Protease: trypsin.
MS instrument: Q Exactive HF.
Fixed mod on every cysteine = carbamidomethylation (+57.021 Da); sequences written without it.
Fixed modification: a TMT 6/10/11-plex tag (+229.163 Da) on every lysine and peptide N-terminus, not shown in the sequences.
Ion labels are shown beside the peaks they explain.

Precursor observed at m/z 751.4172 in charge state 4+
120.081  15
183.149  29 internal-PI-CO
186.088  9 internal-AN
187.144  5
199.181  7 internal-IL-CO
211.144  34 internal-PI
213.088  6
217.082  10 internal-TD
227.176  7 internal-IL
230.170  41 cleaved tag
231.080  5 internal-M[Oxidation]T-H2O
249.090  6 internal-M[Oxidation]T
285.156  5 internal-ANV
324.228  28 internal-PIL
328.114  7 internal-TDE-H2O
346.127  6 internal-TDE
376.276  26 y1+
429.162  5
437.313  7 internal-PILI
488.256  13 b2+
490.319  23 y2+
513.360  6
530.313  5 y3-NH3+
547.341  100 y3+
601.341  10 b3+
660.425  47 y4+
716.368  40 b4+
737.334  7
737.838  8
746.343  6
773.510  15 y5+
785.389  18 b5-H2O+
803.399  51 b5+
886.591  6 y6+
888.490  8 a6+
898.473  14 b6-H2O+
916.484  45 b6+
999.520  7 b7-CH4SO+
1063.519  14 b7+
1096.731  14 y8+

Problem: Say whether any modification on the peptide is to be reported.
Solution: The answer is yes: oxidation on M7.

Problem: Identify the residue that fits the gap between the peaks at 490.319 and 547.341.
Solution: The spacing of 57.022 matches glycine (G), whose residue mass is 57.021.

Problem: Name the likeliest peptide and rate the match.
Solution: EELDSLM[Oxidation]TDETIANVPILILGNK
Confidence: 99%
Lower-ranked matches: none

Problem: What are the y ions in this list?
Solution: y1, y2, y3, y4, y5, y6 and y8.

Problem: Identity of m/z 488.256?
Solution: m/z 488.256 = b2+; the first 2 residues (EE), charge 1+.

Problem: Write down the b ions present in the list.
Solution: b2, b3, b4, b5, b6 and b7.

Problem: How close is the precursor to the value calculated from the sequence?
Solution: Error in ppm: +3.3 (calculated m/z 751.4148).